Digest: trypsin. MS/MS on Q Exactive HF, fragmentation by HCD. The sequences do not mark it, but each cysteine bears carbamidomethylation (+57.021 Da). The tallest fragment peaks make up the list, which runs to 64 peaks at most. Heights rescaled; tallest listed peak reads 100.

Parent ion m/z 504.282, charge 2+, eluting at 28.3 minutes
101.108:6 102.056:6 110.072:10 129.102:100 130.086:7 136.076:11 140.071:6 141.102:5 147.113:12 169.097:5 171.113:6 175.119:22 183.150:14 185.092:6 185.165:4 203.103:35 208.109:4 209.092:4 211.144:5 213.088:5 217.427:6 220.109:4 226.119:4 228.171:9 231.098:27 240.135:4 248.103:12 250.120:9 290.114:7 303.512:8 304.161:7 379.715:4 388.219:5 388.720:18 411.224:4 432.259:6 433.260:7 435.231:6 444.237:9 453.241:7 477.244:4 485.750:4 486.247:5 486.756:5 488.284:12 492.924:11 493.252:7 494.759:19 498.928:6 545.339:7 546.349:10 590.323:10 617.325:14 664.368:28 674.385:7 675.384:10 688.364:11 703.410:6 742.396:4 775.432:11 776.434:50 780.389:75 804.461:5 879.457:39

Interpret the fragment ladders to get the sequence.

The precursor m/z of 504.282 at charge 2+ translates to a neutral mass of 1006.549 Da.

From a start of water plus a proton (19.018), the y ions read from the C-terminal end:
y1 175.119: +156.101 = R
y2 304.161: +129.042 = E
y4 488.284: +184.123 = maybe A + L/I; order not shown
y5 617.325: +129.041 = E
y6 780.389: +163.064 = Y
y7 879.457: +99.068 = V
The gap from the last y ion to the whole peptide (MH+) is 128.10, which corresponds to K

Putting the steps together: KVYE[184.123]ER. This is not a full sequence.

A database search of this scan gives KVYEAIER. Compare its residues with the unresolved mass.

AI accounts for the 184.123 gap (calc. 184.121).
Total: 1006.545 Da calculated, 1006.549 Da from the precursor.

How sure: 0.99
Peak annotations: 101.108 = a1+; 102.056 = E immonium; 136.076 = Y immonium; 175.119 = y1+; 211.144 = b2-NH3+; 228.171 = b2+; 304.161 = y2+; 488.284 = y4+; 617.325 = y5+; 780.389 = y6+; 879.457 = y7+